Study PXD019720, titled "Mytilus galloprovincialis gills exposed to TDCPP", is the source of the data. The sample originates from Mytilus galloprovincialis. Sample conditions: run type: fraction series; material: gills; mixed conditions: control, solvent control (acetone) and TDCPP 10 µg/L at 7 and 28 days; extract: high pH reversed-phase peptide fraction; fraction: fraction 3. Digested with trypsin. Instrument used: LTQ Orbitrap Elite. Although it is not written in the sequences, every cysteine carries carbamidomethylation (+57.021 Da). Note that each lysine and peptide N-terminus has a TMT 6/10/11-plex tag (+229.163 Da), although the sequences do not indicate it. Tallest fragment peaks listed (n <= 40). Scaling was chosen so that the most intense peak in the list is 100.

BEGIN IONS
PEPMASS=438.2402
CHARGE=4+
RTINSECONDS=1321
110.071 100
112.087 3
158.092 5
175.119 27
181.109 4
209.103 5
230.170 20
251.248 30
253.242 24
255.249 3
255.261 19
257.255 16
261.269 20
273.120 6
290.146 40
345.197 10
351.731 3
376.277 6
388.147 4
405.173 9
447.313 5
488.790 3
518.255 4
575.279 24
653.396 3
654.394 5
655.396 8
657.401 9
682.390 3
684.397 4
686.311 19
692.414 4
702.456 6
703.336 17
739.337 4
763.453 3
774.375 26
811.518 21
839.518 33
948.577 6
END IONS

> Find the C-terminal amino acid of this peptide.
R (arginine).

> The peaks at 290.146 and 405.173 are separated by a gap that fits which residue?
Here the gap is 115.027, a match for aspartate (D) with its residue mass of 115.027.

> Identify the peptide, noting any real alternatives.
#1 DKHHAQGLDDR, almost certain, 99%

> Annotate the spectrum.
110.07 = imm(H) | 290.15 = y2 | 839.52 = b3 | 175.12 = y1 | 774.38 = y7 | 575.28 = y5 | 811.52 = a3 | 230.17 = intact tag | 686.31 = y6-NH3 | 703.34 = y6 | 345.20 = b1 | 405.17 = y3 | 702.46 = b2 | 273.12 = y2-NH3 | 209.10 = int(HA) | 158.09 = y1-NH3 | 388.15 = y3-NH3 | 181.11 = int(HA-CO) | 518.26 = y4 | 112.09 = imm(R-NH3) | 351.73 = b2²⁺ | 488.79 = b4²⁺

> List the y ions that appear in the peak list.
y1, y2, y3, y4, y5, y6 and y7.

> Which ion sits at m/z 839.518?
m/z 839.518 is assigned as b3, that is, the first 3 residues (DKH), charge 1+.

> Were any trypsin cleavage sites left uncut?
Cleavage was missed after K2, for a total of 1.